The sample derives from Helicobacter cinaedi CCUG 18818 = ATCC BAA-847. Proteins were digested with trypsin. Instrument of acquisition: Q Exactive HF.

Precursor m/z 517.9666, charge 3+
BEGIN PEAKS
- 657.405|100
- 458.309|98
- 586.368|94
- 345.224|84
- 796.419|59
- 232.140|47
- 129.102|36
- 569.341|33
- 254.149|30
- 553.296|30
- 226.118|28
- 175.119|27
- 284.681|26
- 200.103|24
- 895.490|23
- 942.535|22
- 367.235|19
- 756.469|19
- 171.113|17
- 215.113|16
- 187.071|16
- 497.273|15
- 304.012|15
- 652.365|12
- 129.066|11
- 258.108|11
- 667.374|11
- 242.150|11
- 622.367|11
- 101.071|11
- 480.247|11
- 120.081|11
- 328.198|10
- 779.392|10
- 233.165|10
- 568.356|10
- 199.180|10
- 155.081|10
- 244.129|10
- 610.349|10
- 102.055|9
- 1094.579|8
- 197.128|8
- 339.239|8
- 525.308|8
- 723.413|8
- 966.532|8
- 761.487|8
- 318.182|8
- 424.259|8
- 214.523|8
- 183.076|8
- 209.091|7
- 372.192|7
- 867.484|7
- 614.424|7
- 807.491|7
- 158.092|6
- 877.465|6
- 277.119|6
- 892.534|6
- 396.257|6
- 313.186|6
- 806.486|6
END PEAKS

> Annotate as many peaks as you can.
175.12 -> y1, 232.14 -> y2, 345.22 -> y3, 458.31 -> y4, 586.37 -> y5, 657.41 -> y6, 756.47 -> y7, 942.54 -> y9, 244.13 -> b2, 497.27 -> b5, 610.35 -> b6, 667.37 -> b7, 796.42 -> b8, 895.49 -> b9, 966.53 -> b10, 1094.58 -> b11, 158.09 -> y1-NH3, 215.11 -> y2-NH3, 328.20 -> y3-NH3, 569.34 -> y5-NH3, 226.12 -> b2-H2O, 480.25 -> b5-NH3, 779.39 -> b8-NH3, 652.37 -> b13-NH3²⁺, 313.19 -> a3, 155.08 -> int PG, 171.11 -> int LG, 187.07 -> int GE, 200.10 -> int AQ, 242.15 -> int QI, 254.15 -> int PGV, 367.24 -> int PGVL, 424.26 -> int PGVLG, 553.30 -> int PGVLGE, 101.07 -> immonium Q, 102.06 -> immonium E

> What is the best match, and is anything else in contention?
DKPGVLGEVAQILGR
Certainty: 0.95
Next best: KDPGVLGEVAQILGR (0.05)

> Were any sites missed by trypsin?
None were missed.

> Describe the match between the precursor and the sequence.
From the calculated m/z, 517.9666, an error of 0.0 ppm follows.

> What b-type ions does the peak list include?
b2, b5, b6, b7, b8, b9, b10 and b11.